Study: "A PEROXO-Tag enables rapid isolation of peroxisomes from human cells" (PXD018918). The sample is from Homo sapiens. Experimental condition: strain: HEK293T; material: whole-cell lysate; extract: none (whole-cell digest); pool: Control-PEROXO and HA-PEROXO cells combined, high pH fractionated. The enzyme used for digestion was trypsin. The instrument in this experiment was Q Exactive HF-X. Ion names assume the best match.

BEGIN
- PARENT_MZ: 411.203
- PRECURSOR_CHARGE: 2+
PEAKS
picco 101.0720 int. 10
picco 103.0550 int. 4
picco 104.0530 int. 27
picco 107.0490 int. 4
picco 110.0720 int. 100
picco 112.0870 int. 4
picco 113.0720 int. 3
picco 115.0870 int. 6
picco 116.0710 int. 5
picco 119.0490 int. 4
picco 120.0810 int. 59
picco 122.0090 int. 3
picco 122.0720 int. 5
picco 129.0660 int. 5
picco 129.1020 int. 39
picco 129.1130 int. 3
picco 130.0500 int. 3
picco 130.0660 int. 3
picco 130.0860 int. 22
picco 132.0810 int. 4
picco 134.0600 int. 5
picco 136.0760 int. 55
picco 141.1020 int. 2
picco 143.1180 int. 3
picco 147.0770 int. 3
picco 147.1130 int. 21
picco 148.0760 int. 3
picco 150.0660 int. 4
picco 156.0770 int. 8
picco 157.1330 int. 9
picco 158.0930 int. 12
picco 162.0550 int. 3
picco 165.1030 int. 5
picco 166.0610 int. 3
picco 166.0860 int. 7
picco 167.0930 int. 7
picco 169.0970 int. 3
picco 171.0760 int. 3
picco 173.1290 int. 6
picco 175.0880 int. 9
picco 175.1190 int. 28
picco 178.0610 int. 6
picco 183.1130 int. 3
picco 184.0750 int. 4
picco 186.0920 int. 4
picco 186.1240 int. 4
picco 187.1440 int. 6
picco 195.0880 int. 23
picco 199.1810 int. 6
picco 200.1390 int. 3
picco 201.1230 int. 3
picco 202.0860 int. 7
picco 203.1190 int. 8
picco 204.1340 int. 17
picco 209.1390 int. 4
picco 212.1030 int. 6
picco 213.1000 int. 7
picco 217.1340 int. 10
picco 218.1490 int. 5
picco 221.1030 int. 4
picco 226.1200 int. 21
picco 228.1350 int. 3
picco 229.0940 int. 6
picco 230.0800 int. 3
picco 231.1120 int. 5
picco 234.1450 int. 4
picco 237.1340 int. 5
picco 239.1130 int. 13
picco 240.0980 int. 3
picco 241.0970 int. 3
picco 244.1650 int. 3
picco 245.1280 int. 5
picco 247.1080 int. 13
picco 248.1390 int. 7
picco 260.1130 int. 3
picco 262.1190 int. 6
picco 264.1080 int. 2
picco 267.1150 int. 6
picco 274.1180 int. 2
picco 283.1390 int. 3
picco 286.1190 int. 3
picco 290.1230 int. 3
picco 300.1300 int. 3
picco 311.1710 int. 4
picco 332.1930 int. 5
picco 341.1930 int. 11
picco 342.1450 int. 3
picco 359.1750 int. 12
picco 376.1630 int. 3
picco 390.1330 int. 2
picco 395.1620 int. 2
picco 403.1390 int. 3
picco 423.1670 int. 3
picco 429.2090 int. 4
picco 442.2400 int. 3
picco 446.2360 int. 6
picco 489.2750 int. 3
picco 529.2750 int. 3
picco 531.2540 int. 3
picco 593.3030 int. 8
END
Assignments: 120.0810 = immonium F, 129.1020 = y1-H2O, 104.0530 = immonium M, 130.0860 = y1-NH3, 147.1130 = y1, 593.3030 = y5, 446.2360 = y4, 218.1490 = y2, 332.1930 = y3, 429.2090 = y4-NH3, 200.1390 = y2-H2O, 201.1230 = y2-NH3
Plausible peptides:
1. MPFNNAK, probability 98%
PTMs: none
Chemical formula: C36H56N10O10S
Monoisotopic mass: 820.3902 Da
Matched intensity: 24%
Backbone bonds with an ion: 5 of 6
Organism: Homo sapiens